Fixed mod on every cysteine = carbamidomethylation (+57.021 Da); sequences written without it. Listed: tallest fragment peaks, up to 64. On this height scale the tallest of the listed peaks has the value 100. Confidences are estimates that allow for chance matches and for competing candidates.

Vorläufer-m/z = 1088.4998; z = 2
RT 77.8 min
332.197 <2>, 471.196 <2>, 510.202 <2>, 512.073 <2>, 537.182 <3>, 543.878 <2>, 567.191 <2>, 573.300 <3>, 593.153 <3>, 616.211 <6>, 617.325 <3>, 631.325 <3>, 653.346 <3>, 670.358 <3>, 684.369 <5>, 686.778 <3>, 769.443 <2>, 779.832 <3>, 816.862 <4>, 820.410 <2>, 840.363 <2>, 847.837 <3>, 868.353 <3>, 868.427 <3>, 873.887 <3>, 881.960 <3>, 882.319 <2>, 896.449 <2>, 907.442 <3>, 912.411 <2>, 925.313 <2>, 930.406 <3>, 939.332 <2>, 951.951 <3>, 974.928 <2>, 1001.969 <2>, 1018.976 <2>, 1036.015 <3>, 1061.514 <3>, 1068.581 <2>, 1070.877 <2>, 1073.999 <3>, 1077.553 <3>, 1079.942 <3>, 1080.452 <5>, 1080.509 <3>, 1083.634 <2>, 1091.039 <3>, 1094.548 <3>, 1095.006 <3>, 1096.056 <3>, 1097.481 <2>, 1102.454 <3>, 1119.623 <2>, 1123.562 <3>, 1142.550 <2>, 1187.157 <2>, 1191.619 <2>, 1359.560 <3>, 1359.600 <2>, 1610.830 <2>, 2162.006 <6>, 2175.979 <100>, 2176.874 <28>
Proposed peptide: SSTCMENDPYTLYVALSPK - low, 60%
Identified fragments:
332.197 <2> unassigned, 471.196 <2> unassigned, 510.202 <2> unassigned, 512.073 <2> unassigned, 537.182 <3> unassigned, 543.878 <2> unassigned, 567.191 <2> b5, 573.300 <3> unassigned, 593.153 <3> unassigned, 616.211 <6> unassigned, 617.325 <3> unassigned, 631.325 <3> unassigned, 653.346 <3> unassigned, 670.358 <3> unassigned, 684.369 <5> unassigned, 686.778 <3> unassigned, 769.443 <2> unassigned, 779.832 <3> unassigned, 816.862 <4> unassigned, 820.410 <2> unassigned, 840.363 <2> unassigned, 847.837 <3> unassigned, 868.353 <3> unassigned, 868.427 <3> unassigned, 873.887 <3> unassigned, 881.960 <3> unassigned, 882.319 <2> unassigned, 896.449 <2> unassigned, 907.442 <3> unassigned, 912.411 <2> unassigned, 925.313 <2> b8, 930.406 <3> unassigned, 939.332 <2> unassigned, 951.951 <3> unassigned, 974.928 <2> unassigned, 1001.969 <2> unassigned, 1018.976 <2> unassigned, 1036.015 <3> unassigned, 1061.514 <3> unassigned, 1068.581 <2> unassigned, 1070.877 <2> unassigned, 1073.999 <3> unassigned, 1077.553 <3> unassigned, 1079.942 <3> unassigned, 1080.452 <5> unassigned, 1080.509 <3> unassigned, 1083.634 <2> unassigned, 1091.039 <3> unassigned, 1094.548 <3> unassigned, 1095.006 <3> unassigned, 1096.056 <3> unassigned, 1097.481 <2> unassigned, 1102.454 <3> unassigned, 1119.623 <2> unassigned, 1123.562 <3> unassigned, 1142.550 <2> unassigned, 1187.157 <2> unassigned, 1191.619 <2> unassigned, 1359.560 <3> unassigned, 1359.600 <2> unassigned, 1610.830 <2> unassigned, 2162.006 <6> unassigned, 2175.979 <100> unassigned, 2176.874 <28> unassigned

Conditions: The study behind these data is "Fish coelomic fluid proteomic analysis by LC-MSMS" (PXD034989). Digestion was done with trypsin. The data come from timsTOF Pro.